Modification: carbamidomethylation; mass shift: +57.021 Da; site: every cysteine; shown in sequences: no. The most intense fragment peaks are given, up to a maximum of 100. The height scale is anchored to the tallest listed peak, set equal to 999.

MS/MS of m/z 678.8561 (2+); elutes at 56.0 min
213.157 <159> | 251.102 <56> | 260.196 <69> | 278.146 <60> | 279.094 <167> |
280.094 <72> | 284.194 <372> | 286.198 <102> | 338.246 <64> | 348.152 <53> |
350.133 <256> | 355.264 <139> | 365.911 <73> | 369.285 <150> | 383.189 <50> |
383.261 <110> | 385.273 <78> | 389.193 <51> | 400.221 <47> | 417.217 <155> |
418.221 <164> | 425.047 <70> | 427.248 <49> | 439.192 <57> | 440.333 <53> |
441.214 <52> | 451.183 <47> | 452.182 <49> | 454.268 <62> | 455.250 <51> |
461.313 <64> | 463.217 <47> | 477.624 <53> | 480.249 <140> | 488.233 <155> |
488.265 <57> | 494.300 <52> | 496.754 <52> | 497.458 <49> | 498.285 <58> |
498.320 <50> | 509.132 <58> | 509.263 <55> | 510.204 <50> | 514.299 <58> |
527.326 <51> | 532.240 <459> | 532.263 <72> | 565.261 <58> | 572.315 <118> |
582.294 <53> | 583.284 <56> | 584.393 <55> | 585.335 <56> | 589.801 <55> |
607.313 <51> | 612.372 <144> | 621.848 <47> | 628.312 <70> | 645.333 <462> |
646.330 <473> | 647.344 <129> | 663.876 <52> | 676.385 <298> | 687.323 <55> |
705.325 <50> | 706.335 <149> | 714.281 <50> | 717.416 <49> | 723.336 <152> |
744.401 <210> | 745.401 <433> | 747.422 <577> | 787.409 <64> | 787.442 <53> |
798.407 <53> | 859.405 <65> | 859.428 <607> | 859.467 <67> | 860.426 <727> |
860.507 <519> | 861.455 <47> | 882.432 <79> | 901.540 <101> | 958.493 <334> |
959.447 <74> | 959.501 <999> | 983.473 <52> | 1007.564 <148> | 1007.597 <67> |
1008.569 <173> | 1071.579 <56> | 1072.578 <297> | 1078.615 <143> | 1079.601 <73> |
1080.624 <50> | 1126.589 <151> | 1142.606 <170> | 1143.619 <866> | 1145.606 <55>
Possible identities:
1. YDAFLASESLIK (confidence 0.99)
Mods: none | Theoretical neutral mass: 1355.6973 Da | Precursor error: +0.3 ppm | Explained intensity: 17% | Backbone bonds with an ion: 6 of 11 | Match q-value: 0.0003 | From protein: Large ribosomal subunit protein uL1 (RPL10A, P62906) | Organism: Homo sapiens | Residues the ladder does not order: Y1-D2, S7-L10, I11-K12
What each peak is:
260.196 → y2 +IK
676.385 → y6
747.422 → y7 +A
860.507 → y8 +L
1007.564 → y9 +F
1078.615 → y10 +A
279.094 → b2 +YD
350.133 → b3 +A
251.102 → a2
1008.569 → y9 13C
Probable second peptide in the scan: LVAIVDVIDQNR/2 at m/z 677.88, with b2 213.157, b3 284.194, y3 417.217, y5 645.333, y6 744.401, y7 859.428, y8 958.493, y9 1071.579, y10 1142.606

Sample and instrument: The sample was taken from Homo sapiens. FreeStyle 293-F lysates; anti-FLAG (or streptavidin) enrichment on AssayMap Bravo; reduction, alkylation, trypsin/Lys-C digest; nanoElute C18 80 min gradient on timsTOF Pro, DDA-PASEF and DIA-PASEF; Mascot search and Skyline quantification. Experimental condition: strain: FreeStyle 293-F; material: cells; treatment: vehicle (DMSO); time: 10 min. The digesting enzyme was trypsin.